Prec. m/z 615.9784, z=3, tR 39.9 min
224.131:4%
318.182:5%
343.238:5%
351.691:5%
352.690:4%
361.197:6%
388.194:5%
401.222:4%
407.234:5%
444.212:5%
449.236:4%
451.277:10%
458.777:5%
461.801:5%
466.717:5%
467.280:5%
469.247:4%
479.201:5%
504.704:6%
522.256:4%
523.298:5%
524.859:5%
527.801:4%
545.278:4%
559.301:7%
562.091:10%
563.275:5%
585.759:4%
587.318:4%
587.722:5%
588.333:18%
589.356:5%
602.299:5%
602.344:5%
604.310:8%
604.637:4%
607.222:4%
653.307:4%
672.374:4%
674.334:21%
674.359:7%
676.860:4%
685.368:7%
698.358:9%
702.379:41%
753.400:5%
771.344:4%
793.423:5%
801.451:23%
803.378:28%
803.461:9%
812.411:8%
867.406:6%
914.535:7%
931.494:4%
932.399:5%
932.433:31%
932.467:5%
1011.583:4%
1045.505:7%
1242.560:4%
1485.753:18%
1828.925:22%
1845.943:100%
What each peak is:
351.691,y5^2+
361.197,b2
401.222,y6^2+
451.277,y3
466.717,b7^2+
559.301,b4
588.333,y4
674.334,b5
698.358,b11^2+
702.379,y5
801.451,y6
803.378,b6
812.411,y13-H2O^2+
914.535,y7
932.433,b7
1045.505,b8
1485.753,y12
1845.943,p
Hits:
* (cam)-FRPTDEELVNHYLR [toss-up]
Measured neutral mass: 1844.913 Da

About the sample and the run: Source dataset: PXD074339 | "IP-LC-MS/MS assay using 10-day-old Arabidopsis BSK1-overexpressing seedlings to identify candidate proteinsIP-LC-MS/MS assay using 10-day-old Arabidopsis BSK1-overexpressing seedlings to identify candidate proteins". The biological source of the sample is Arabidopsis thaliana. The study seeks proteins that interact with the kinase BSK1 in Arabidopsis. Conditions of this sample: material: seedlings; time: 10 days; extract: anti-GFP immunoprecipitation. The enzyme used for digestion was trypsin. Setup: timsTOF Pro, CID.